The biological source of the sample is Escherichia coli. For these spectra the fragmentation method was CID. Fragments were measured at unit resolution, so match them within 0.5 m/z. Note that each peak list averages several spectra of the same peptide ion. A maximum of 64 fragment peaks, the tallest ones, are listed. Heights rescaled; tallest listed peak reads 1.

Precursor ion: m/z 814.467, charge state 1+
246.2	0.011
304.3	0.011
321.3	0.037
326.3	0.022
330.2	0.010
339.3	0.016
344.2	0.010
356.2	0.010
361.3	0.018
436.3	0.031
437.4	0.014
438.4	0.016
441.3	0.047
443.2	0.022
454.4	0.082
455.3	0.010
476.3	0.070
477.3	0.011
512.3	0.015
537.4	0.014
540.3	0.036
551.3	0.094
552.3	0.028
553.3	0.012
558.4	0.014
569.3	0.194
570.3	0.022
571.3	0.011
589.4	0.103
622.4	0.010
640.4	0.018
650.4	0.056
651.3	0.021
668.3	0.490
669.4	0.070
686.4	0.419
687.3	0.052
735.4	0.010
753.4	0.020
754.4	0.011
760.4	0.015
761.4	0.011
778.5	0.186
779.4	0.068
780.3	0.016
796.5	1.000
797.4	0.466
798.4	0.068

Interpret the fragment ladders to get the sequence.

The neutral mass of the precursor (m/z 814.467, 1+) is 813.460 Da.

The y-ion series, read from the C-terminus, with a start of 19.018 (water plus a proton):
y? 476.3: +457.3 = residues left unassigned
y? 589.4: +113.1 = L/I
y? 686.4: +97.0 = P
End of the y ladder to MH+: 128.1 = K/Q

b ions read from the N-terminal end; the starting point is a proton (1.007):
b? 454.4: +453.4 = residues left unassigned
b? 569.3: +114.9 = D
b? 668.3: +99.0 = V
End of the b ladder to MH+ - H2O: 128.2 = K/Q

Between the cleavages of b 454.4 and y 476.3, by the precursor mass: 115.2 = D

Matched to KPLDDVK, 813.460 Da calc. The mass differences alone cannot distinguish L from I or K from Q.

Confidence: 0.99
Peak assignments: parent-H2O at 796.5, b6 at 668.3, y6 at 686.4, b5 at 569.3, y5 at 589.4, b5-H2O at 551.3, b4 at 454.4, y4 at 476.3, b6 isotope at 669.4, b6-H2O at 650.4, y6 isotope at 687.3, b4-H2O at 436.3, b5-H2O isotope at 552.3, b5 isotope at 570.3, b6-H2O isotope at 651.3, y4 isotope at 477.3, b4 isotope at 455.3